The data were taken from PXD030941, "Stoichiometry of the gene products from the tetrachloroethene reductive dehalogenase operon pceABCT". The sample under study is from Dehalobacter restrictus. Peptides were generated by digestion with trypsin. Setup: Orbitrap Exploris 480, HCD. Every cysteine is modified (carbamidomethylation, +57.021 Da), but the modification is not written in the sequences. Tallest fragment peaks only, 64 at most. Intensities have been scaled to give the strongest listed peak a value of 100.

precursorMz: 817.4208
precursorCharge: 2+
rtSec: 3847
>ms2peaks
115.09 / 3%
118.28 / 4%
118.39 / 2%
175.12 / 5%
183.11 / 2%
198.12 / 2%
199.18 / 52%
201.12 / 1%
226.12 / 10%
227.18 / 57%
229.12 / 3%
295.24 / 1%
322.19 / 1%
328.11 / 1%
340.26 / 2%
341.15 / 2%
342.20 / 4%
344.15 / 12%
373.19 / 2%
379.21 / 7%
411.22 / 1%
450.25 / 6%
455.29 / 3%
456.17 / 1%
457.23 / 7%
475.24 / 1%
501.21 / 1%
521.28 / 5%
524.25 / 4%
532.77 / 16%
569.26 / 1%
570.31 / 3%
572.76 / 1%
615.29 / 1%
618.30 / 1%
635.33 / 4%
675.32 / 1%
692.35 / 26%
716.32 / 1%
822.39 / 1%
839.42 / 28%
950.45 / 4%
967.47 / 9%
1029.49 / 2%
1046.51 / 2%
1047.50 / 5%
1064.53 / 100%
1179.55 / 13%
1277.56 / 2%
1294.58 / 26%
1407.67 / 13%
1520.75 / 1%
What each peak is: -
Top candidate: unknown
Neutral mass: 1632.827 Da